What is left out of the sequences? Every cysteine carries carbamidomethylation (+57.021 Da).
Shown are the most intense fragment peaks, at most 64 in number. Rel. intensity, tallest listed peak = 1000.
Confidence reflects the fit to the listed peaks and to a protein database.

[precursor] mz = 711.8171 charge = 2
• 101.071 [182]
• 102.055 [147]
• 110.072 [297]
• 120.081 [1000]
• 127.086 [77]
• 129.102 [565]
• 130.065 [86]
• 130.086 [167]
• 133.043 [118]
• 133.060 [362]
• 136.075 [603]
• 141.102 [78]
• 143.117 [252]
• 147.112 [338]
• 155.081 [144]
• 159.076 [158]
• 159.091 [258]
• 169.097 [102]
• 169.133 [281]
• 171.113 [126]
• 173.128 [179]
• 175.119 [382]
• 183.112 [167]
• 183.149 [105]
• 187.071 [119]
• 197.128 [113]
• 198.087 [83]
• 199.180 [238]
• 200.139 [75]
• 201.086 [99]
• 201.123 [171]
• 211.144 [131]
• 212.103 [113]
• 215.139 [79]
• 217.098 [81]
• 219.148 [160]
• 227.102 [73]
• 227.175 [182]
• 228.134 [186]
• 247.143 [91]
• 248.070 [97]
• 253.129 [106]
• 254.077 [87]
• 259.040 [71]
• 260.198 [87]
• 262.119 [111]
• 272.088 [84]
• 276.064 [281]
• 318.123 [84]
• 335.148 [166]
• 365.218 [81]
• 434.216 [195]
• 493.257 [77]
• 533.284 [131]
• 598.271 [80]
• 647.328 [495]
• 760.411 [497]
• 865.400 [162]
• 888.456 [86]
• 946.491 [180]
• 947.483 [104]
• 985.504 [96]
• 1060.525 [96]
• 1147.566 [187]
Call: DCSNWINVVCR, confident
Modified residues: only the fixed ones; Bond coverage: 9 of 10; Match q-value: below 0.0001; Neutral mass: 1421.620 Da; Residues whose order the peaks leave open: D1-C2
Fragment matches:
y6: 760.41
y5: 647.33
y1: 175.12
b2: 276.06
imm(W): 159.09
y3: 434.22
y9: 1147.57
y7: 946.49
y2: 335.15
y4: 533.28
imm(C(cam)): 133.04
a2: 248.07
y8: 1060.53
y2-17: 318.12

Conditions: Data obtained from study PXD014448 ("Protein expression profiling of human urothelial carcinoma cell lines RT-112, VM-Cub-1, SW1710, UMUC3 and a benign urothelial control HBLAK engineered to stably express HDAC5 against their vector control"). Organism(s): Homo sapiens. Recorded for this sample: strain: SW1710; material: cultured cells; genotype: HDAC5 overexpression (lentiviral); health: urothelial carcinoma; medium: DMEM GlutaMAX with 10% fetal calf serum. Digestion protease: trypsin. Which instrument and fragmentation? Q Exactive and HCD.